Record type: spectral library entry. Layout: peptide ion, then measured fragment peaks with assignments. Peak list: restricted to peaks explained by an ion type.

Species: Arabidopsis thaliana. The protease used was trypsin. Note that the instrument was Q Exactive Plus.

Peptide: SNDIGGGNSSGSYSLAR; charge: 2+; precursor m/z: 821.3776
115.052  7% [internal-GG]
202.081  18% [b(2)+]
246.155  9% [y(2)+]
300.084  13% [b(3)-NH3+]
317.110  90% [b(3)+]
446.275  10% [y(4)+]
753.389  14% [y(7)+]
840.424  21% [y(8)+]
1041.510  15% [y(10)+]
1155.542  22% [y(12)+]
1212.565  100% [y(13)+]
Certainty: 0.99

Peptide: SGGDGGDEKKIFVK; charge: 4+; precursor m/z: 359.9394
102.055  4% [immonium E]
115.050  18% [internal-GG]
117.066  17% [a(2)+]
120.081  100% [immonium F]
127.050  25% [b(2)-H2O+]
129.102  56% [y(1)-H2O+]
130.086  23% [y(1)-NH3+]
145.061  25% [b(2)+]
147.113  32% [y(1)+]
173.056  13% [internal-GD]
184.071  3% [b(3)-H2O+]
202.081  3% [b(3)+]
230.077  8% [internal-GGD]
245.076  3% [internal-DE]
246.181  9% [y(2)+]
374.214  3% [y(10)+++]
381.762  4% [y(6)++]
393.248  9% [y(3)+]
412.557  2% [y(11)+++]
437.282  6% [y(7)-H2O++]
446.285  2% [y(7)++]
501.266  2% [internal-DEKK]
503.798  4% [y(8)++]
506.334  5% [y(4)+]
551.813  4% [y(10)-H2O++]
560.821  30% [y(10)++]
609.329  6% [y(11)-H2O++]
618.335  11% [y(11)++]
634.427  5% [y(5)+]
638.334  2% [y(12)-NH3++]
646.846  2% [y(12)++]
Certainty: 0.99